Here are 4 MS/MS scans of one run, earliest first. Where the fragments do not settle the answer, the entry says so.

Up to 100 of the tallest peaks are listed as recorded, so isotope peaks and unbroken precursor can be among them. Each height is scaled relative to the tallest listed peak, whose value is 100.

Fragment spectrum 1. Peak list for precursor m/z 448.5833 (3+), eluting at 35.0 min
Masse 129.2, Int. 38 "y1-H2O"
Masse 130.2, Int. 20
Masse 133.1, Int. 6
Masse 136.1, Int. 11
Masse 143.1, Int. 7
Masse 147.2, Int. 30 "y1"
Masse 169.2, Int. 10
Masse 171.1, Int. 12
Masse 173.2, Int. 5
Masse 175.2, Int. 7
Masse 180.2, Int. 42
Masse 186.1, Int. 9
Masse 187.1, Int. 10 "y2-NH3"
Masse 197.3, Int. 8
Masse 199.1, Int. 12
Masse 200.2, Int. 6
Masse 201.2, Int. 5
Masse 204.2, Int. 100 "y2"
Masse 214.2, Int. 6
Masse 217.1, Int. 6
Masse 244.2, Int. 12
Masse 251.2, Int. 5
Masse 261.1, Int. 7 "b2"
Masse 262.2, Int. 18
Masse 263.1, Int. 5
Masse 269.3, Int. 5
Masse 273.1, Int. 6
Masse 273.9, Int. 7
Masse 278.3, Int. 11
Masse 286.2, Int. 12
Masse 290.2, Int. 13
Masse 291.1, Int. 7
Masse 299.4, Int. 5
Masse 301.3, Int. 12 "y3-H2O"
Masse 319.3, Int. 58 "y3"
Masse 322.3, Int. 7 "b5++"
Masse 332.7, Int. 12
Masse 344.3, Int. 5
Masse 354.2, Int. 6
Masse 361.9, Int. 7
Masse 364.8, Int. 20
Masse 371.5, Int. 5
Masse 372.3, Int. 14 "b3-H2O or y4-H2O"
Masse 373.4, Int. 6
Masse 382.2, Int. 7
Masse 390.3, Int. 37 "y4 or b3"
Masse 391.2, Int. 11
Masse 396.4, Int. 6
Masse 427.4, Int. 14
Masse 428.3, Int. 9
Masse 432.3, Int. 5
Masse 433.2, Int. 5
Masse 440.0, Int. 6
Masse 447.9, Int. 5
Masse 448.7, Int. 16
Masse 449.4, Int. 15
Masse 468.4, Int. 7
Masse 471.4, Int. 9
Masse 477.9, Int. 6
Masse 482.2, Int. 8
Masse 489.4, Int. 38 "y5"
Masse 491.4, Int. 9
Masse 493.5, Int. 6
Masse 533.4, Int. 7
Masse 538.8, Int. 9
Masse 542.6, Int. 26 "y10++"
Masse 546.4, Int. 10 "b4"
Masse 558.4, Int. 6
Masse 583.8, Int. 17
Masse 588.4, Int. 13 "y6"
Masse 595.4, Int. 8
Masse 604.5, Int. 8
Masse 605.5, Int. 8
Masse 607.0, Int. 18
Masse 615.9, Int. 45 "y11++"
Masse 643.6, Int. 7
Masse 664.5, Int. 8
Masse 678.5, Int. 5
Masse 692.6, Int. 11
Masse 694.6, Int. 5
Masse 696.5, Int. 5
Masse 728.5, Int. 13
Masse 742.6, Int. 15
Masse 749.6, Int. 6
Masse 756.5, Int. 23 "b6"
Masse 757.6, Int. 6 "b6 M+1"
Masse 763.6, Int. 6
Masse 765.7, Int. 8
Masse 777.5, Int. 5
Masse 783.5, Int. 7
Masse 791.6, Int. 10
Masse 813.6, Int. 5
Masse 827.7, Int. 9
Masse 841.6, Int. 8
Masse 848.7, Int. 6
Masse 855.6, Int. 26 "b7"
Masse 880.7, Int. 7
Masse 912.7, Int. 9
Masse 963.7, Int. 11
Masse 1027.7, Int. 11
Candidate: LM[Oxidation]ERPIVVAN[Deamidated]GK, probability 0.99

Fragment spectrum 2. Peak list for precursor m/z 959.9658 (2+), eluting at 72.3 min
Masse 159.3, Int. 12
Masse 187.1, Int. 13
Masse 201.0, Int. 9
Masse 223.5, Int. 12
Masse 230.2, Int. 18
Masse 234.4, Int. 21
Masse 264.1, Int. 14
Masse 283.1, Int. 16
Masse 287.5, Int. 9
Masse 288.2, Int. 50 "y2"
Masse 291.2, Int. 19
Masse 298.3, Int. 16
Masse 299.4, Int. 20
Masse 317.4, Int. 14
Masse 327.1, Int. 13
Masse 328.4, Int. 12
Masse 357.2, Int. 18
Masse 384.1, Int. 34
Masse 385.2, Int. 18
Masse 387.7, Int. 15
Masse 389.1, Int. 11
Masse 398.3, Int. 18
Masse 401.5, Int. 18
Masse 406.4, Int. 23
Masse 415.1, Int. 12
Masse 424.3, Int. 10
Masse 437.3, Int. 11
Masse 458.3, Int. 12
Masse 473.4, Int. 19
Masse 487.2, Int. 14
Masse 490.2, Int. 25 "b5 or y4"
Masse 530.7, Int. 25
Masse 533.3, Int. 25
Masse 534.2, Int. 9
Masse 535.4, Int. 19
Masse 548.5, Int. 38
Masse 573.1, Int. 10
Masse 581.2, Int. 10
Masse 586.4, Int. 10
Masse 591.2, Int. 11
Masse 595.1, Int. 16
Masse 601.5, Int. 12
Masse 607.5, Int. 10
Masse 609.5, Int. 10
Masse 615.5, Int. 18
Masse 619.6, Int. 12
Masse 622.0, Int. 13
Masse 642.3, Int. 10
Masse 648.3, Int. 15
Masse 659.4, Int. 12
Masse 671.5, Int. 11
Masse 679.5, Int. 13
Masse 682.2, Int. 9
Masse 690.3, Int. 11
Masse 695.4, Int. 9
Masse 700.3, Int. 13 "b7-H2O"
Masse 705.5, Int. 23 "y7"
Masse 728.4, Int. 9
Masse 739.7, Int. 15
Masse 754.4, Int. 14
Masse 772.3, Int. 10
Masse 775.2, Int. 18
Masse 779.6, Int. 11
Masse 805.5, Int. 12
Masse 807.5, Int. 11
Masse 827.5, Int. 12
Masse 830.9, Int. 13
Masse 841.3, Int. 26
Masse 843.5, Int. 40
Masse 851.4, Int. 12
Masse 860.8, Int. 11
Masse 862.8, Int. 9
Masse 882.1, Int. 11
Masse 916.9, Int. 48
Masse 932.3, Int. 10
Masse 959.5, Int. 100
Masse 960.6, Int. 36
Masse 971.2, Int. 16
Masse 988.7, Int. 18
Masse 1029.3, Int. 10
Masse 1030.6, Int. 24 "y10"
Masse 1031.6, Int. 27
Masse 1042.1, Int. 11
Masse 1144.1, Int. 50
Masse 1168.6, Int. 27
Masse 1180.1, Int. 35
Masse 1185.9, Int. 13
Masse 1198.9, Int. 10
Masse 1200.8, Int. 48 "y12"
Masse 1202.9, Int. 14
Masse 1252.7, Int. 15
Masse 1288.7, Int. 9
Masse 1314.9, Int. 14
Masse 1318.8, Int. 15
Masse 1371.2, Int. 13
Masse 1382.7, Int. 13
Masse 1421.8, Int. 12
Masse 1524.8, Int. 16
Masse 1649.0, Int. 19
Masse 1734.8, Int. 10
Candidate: AIM[Oxidation]ASDLGLNPNSAGSDIR picked at isotope +1, probability 0.15; else AIM[Oxidation]ASDLGLN[Deamidated]PNSAGSDIR, probability 0.10

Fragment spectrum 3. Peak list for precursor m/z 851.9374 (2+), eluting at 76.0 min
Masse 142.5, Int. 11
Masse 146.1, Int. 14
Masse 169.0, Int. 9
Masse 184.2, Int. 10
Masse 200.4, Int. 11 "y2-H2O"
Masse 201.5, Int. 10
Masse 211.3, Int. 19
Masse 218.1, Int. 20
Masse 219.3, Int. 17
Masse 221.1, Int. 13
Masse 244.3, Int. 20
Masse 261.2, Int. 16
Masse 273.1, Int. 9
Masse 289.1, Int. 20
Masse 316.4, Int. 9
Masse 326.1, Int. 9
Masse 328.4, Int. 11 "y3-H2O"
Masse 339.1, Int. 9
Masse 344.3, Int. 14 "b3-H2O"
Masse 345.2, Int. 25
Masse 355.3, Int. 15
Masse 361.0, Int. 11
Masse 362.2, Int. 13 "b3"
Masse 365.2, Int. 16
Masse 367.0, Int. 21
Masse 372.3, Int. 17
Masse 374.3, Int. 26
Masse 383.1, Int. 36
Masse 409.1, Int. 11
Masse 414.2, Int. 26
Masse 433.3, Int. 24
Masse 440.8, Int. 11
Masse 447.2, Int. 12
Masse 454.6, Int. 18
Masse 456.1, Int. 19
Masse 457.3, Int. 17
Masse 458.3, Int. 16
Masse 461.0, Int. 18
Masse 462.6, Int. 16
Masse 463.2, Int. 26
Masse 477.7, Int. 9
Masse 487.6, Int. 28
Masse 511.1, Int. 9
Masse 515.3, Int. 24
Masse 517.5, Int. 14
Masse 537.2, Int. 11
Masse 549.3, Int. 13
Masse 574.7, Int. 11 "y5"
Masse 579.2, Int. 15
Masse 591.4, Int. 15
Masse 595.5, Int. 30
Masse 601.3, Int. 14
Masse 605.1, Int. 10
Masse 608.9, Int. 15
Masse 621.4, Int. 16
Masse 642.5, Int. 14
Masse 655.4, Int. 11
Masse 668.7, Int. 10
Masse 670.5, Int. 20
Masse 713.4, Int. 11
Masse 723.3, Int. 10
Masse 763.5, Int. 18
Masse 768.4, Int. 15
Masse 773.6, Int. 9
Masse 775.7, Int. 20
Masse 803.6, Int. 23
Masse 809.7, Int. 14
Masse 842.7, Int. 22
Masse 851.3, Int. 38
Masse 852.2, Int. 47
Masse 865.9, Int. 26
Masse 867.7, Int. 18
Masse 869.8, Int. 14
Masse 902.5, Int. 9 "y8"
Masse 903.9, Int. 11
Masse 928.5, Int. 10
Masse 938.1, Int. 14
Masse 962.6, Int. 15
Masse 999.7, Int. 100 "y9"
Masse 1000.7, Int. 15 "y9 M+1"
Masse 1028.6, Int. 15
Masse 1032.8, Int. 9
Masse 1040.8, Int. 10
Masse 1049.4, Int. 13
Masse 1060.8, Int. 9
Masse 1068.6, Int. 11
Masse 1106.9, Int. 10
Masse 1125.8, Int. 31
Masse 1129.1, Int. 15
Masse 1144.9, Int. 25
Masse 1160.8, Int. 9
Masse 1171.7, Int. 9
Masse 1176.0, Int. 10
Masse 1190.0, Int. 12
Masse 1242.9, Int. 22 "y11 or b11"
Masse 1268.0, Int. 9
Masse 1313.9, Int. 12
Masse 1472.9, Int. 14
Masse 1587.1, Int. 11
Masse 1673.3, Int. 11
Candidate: VFDVNEPLSQIN[Deamidated]QAK, probability 0.40; else VFDVNEPLSQINQ[Deamidated]AK, probability 0.10

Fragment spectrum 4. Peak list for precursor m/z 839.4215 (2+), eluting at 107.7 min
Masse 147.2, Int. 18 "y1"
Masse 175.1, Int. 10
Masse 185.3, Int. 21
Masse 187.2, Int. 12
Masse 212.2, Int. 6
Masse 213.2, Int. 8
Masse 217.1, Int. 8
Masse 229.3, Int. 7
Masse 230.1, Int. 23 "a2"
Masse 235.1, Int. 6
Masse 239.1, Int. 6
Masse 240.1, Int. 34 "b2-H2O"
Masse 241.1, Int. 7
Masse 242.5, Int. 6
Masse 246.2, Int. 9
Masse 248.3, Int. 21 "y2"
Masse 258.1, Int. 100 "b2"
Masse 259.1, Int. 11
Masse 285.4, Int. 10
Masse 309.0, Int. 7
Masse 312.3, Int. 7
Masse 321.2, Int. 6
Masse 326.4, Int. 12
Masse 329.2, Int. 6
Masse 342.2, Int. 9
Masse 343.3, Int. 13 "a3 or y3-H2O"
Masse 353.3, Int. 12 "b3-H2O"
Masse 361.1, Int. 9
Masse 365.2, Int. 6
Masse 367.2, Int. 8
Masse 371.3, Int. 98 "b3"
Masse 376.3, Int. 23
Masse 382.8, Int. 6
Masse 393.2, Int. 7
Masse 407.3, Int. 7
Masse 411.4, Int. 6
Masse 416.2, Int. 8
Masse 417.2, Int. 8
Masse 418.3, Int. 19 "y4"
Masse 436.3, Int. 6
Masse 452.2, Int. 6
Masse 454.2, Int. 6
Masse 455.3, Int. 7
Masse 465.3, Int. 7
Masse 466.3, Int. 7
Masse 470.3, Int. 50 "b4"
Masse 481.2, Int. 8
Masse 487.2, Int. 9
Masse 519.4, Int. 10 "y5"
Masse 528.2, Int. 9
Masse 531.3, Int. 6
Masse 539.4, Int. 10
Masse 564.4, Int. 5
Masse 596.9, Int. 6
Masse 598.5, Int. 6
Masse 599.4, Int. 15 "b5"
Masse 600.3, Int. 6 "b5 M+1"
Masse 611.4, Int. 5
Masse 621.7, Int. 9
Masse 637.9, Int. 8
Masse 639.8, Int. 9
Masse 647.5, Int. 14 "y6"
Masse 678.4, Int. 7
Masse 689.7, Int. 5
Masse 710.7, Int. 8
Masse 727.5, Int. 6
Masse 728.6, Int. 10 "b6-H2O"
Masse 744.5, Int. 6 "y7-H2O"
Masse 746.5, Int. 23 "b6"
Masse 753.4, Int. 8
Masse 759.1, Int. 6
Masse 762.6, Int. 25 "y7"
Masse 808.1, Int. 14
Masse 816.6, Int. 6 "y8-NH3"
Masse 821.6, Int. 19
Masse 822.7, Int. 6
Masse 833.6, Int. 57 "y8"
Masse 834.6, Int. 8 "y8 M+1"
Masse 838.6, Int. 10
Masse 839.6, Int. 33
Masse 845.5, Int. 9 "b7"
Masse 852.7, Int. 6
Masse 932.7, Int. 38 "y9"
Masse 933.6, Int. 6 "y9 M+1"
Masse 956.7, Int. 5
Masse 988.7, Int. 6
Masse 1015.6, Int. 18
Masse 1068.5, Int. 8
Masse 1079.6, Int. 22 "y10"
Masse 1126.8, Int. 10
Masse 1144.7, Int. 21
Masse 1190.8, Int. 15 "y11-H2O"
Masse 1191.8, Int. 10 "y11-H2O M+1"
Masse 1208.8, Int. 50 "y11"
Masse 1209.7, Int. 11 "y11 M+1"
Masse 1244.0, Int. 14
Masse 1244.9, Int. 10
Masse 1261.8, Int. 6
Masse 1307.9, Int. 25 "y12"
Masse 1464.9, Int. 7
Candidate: [Formyl]-TQLVEM[Oxidation]VADQTGLTK, probability 0.90
Protein's organism: Deinococcus radiodurans

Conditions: Protein cleavage by trypsin. The data were collected using HCD fragmentation. The fragment scans are low resolution (about ±0.5 m/z).